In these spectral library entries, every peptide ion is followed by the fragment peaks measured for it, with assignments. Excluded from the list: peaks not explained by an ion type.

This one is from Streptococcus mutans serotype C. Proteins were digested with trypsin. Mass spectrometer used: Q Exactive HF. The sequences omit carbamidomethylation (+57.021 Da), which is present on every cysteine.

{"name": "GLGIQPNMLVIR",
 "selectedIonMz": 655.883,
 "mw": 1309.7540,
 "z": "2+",
 "mz": [101.071, 143.118, 171.113, 175.119, 212.103, 226.118, 228.134, 242.149, 288.203, 299.170, 313.223, 341.219, 343.145, 387.270, 421.747, 456.223, 500.355, 555.292, 631.394, 745.432, 825.469, 842.489, 953.523, 970.549, 1083.625, 1140.656],
 "intensity": [10, 36, 17, 11, 2, 3, 21, 4, 5, 4, 16, 5, 3, 6, 2, 3, 5, 3, 1, 5, 1, 100, 13, 38, 1, 5],
 "ion": ["Q immonium", "a2", "b2", "y1", "int PN", "int QP", "b3", "int IQ", "y2", "int GIQ", "a4", "b4", "int PNM", "y3", "y7 2+", "int PNML", "y4", "int PNMLV", "y5", "y6", "y7-NH3", "y7", "y8-NH3", "y8", "y9", "y10"]}
Match confidence: 99%

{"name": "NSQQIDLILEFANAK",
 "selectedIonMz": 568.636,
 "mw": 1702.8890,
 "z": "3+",
 "mz": [120.081, 129.103, 147.113, 215.139, 218.150, 243.134, 330.146, 332.194, 403.227, 550.301, 679.340, 686.319, 792.417],
 "intensity": [72, 54, 21, 100, 17, 51, 17, 49, 22, 80, 89, 48, 74],
 "ion": ["F immonium", "y1-H2O", "y1", "int LE-CO", "y2", "int LE", "b3", "y3", "y4", "y5", "y6", "b6", "y7"]}
Match confidence: 99%